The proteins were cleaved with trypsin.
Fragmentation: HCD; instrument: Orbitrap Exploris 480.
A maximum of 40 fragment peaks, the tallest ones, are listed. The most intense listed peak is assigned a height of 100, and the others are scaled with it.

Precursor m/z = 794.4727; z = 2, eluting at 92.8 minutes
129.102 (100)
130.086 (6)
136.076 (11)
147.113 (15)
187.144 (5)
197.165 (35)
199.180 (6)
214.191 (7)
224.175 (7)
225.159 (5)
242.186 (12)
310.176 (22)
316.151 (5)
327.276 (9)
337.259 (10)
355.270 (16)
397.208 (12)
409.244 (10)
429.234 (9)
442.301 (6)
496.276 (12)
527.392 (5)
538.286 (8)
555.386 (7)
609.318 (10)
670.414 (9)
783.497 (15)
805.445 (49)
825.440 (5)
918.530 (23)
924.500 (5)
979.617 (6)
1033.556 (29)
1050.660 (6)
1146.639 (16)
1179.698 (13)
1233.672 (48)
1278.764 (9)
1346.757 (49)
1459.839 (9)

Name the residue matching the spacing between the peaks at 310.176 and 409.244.
They sit 99.068 apart, and that matches valine (V) (residue mass 99.068).

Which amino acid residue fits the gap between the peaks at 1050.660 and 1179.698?
gap=129.038; residue=glutamate (E); residue mass=129.043

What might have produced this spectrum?
KIISLDLPVAEVYK
Confidence: 99%
Lower-ranked matches: none found

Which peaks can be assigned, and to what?
m/z 129.102: y1-H2O
m/z 805.445: y7
m/z 1346.757: y12
m/z 1233.672: y11
m/z 1033.556: y9
m/z 918.530: y8
m/z 310.176: y2
m/z 355.270: b3
m/z 1146.639: y10
m/z 783.497: b7
m/z 147.113: y1
m/z 1179.698: b11
m/z 242.186: b2
m/z 397.208: int. PVAE
m/z 496.276: int. PVAEV
m/z 136.076: Imm-Y
m/z 609.318: y5
m/z 337.259: b3-H2O
m/z 409.244: y3
m/z 670.414: b6
m/z 429.234: int. ISLD
m/z 1278.764: b12
m/z 1459.839: y13
m/z 327.276: a3
m/z 538.286: y4
m/z 224.175: b2-H2O
m/z 555.386: b5
m/z 214.191: a2
m/z 1050.660: b10
m/z 130.086: y1-NH3
m/z 979.617: b9
m/z 442.301: b4
m/z 527.392: a5
m/z 316.151: int. SLD
m/z 225.159: b2-NH3

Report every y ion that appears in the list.
y1, y2, y3, y4, y5, y7, y8, y9, y10, y11, y12 and y13.

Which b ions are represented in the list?
b2, b3, b4, b5, b6, b7, b9, b10, b11 and b12.